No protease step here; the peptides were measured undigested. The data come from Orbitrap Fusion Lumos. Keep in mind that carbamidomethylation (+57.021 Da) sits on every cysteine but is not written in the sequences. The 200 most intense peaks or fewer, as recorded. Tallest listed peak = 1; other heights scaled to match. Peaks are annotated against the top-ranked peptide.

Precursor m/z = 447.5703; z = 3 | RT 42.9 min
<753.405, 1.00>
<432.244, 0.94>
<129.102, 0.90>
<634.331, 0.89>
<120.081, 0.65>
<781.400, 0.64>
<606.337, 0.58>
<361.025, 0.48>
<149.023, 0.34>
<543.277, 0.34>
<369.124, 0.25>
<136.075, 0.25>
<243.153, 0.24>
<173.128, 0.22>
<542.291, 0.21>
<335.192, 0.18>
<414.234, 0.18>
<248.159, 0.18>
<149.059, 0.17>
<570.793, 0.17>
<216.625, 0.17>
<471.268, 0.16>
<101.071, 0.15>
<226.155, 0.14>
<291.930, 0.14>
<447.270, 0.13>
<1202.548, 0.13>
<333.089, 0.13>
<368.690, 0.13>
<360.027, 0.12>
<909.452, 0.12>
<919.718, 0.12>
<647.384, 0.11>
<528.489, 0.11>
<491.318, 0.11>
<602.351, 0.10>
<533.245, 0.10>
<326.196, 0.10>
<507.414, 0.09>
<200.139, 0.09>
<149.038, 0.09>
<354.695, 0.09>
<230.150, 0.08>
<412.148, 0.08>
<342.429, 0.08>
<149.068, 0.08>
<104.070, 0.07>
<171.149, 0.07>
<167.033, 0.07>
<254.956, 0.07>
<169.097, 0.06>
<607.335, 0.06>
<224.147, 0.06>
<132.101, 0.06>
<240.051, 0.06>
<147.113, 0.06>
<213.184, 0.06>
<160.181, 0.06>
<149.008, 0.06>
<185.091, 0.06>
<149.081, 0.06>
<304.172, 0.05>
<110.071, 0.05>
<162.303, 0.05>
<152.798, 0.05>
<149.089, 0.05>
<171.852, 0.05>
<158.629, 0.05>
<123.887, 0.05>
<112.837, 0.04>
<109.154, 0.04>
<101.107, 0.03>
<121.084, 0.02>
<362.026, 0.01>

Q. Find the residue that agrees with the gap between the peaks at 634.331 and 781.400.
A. The peaks are 147.069 apart, matching phenylalanine (F) with residue mass 147.068.

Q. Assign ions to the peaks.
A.
147.113  y1
248.159  y2
335.192  y3
432.244  y4
216.625  y4^2
570.793  y9^2
471.268  b4
634.331  b5
781.400  b6
909.452  b7
129.102  y1-H2O
230.150  y2-H2O
414.234  y4-H2O
542.291  y5-H2O
543.277  y5-NH3
173.128  a2
606.337  a5
753.405  a6
185.091  PS internal
101.071  immonium Q
101.107  immonium K
120.081  immonium F
136.075  immonium Y
121.084  immonium F 13C
607.335  a5 13C

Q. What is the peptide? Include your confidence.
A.
1) SIRNYFQPSTK (99%)

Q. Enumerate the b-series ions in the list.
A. b4, b5, b6 and b7.

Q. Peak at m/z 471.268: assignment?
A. The peak at m/z 471.268 belongs to b4, i.e. the first 4 residues (SIRN), charge 1+.

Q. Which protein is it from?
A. Nibrin (NBN, O60934), residues 454 to 464.